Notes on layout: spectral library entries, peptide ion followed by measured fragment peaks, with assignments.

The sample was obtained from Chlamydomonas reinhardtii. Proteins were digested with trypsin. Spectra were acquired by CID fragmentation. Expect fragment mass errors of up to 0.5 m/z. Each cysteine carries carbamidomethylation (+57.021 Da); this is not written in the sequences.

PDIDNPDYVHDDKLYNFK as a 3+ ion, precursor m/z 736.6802
mz 213.16 i 4 ion b(2)
mz 326.20 i 4 ion b(3)
mz 408.22 i 3 ion y(3)
mz 423.18 i 3
mz 441.25 i 23 ion b(4)
mz 442.21 i 6 ion b(4) isotope
mz 486.27 i 3
mz 510.30 i 4
mz 521.61 i 2
mz 538.26 i 7
mz 539.26 i 2
mz 555.28 i 8 ion b(5)
mz 556.26 i 4 ion b(5) isotope
mz 571.30 i 6 ion y(4)
mz 581.58 i 3
mz 583.73 i 3
mz 584.47 i 2
mz 590.51 i 19 ion y(9)++
mz 600.01 i 3
mz 639.81 i 3
mz 640.42 i 3
mz 641.38 i 5
mz 642.34 i 2
mz 665.91 i 3
mz 672.91 i 2
mz 679.23 i 10
mz 682.45 i 3
mz 684.41 i 6 ion y(5)
mz 685.37 i 2 ion y(5) isotope
mz 694.13 i 5
mz 695.01 i 2
mz 698.68 i 5
mz 699.38 i 4
mz 701.27 i 2
mz 705.30 i 2
mz 712.76 i 3
mz 715.69 i 2
mz 718.60 i 4
mz 719.50 i 5
mz 721.66 i 31 ion y(11)++
mz 722.57 i 6
mz 725.21 i 14
mz 727.49 i 6
mz 728.44 i 7
mz 763.58 i 3
mz 767.42 i 8 ion b(7)
mz 768.38 i 3 ion b(7) isotope
mz 779.17 i 8
mz 802.58 i 2
mz 810.51 i 2
mz 811.35 i 2
mz 812.58 i 8 ion y(6)
mz 813.44 i 4 ion y(6) isotope
mz 814.49 i 2
mz 818.73 i 8
mz 819.56 i 7
mz 824.03 i 3
mz 827.67 i 100 ion y(13)++
mz 828.55 i 21
mz 841.53 i 3
mz 875.77 i 11 ion y(14)-H2O++ or y(14)-NH3++
mz 876.64 i 6
mz 884.65 i 72 ion y(14)++
mz 885.47 i 20
mz 886.27 i 3
mz 901.16 i 3
mz 905.23 i 2
mz 911.64 i 4
mz 916.78 i 3
mz 917.69 i 2
mz 927.58 i 9 ion y(7)
mz 928.60 i 4 ion y(7) isotope
mz 930.46 i 2 ion b(8)
mz 933.06 i 7
mz 934.02 i 4
mz 942.19 i 78 ion y(15)++
mz 943.12 i 24
mz 958.16 i 6
mz 970.54 i 4
mz 980.74 i 9
mz 981.65 i 4
mz 989.67 i 6
mz 990.50 i 6
mz 998.71 i 84 ion y(16)++
mz 999.58 i 30
mz 1029.45 i 4 ion b(9)
mz 1030.55 i 4 ion b(9) isotope
mz 1031.67 i 7
mz 1032.46 i 4
mz 1040.73 i 4
mz 1042.50 i 10 ion y(8)
mz 1043.51 i 7 ion y(8) isotope
mz 1047.20 i 7
mz 1048.10 i 5
mz 1056.20 i 56 ion y(17)++
mz 1057.07 i 21
mz 1061.39 i 3
mz 1179.57 i 10 ion y(9)
mz 1180.61 i 8 ion y(9) isotope
mz 1278.70 i 2 ion y(10)
Conf.: 99%

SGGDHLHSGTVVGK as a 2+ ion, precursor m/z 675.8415
mz 282.06 i 3
mz 285.09 i 3
mz 303.11 i 10 ion y(3)
mz 392.97 i 3
mz 406.83 i 3
mz 408.84 i 15
mz 435.89 i 4
mz 454.15 i 6 ion b(5)
mz 466.43 i 4
mz 475.09 i 8
mz 497.38 i 4
mz 500.05 i 3
mz 501.57 i 4
mz 503.35 i 4 ion y(5)
mz 510.81 i 16
mz 515.70 i 16
mz 516.49 i 3
mz 517.79 i 39 ion y(10)++
mz 522.21 i 5
mz 525.03 i 16
mz 532.99 i 4
mz 533.65 i 3
mz 539.24 i 8 ion a(6)
mz 540.28 i 3
mz 542.59 i 6
mz 544.90 i 5
mz 547.71 i 4
mz 548.77 i 5
mz 550.82 i 8
mz 551.84 i 3
mz 558.50 i 4
mz 560.11 i 16
mz 565.26 i 6
mz 567.26 i 33 ion b(6)
mz 568.17 i 3 ion b(6) isotope
mz 574.42 i 9 ion b(12)++
mz 575.72 i 17
mz 577.05 i 22
mz 577.98 i 7
mz 580.16 i 4
mz 584.05 i 4
mz 585.04 i 10
mz 585.94 i 4
mz 586.92 i 4
mz 591.66 i 6
mz 593.94 i 3
mz 594.96 i 3
mz 602.80 i 5
mz 603.86 i 17 ion y(12)++
mz 605.02 i 5
mz 611.73 i 9
mz 613.91 i 8
mz 616.84 i 6
mz 630.01 i 9
mz 631.08 i 7
mz 631.96 i 19
mz 635.24 i 3
mz 638.23 i 5
mz 639.08 i 4
mz 640.08 i 5
mz 641.99 i 8
mz 643.34 i 7
mz 644.70 i 12
mz 645.30 i 5
mz 646.64 i 6
mz 647.32 i 19 ion y(7)
mz 648.29 i 8 ion y(7) isotope
mz 652.42 i 6
mz 653.35 i 6
mz 656.84 i 59
mz 658.00 i 68
mz 658.87 i 10
mz 662.95 i 8
mz 663.78 i 4
mz 665.29 i 5
mz 666.12 i 14
mz 667.00 i 100 ion prec-H2O++
mz 667.99 i 3
mz 704.27 i 11 ion b(7)
mz 705.40 i 4 ion b(7) isotope
mz 707.38 i 4
mz 722.19 i 3
mz 736.98 i 4
mz 766.48 i 4 ion y(8)-H2O
mz 784.52 i 34 ion y(8)
mz 785.51 i 9 ion y(8) isotope
mz 791.38 i 7 ion b(8)
mz 792.14 i 6
mz 897.50 i 16 ion y(9)
mz 931.41 i 9 ion b(10)-H2O
mz 949.51 i 4 ion b(10)
mz 1030.63 i 5
mz 1031.49 i 4
mz 1048.64 i 19
mz 1049.60 i 6
mz 1129.84 i 4
mz 1147.49 i 27 ion b(12)
mz 1148.65 i 20 ion b(12) isotope
mz 1204.64 i 5 ion b(13)
mz 1222.81 i 4
Conf.: 99%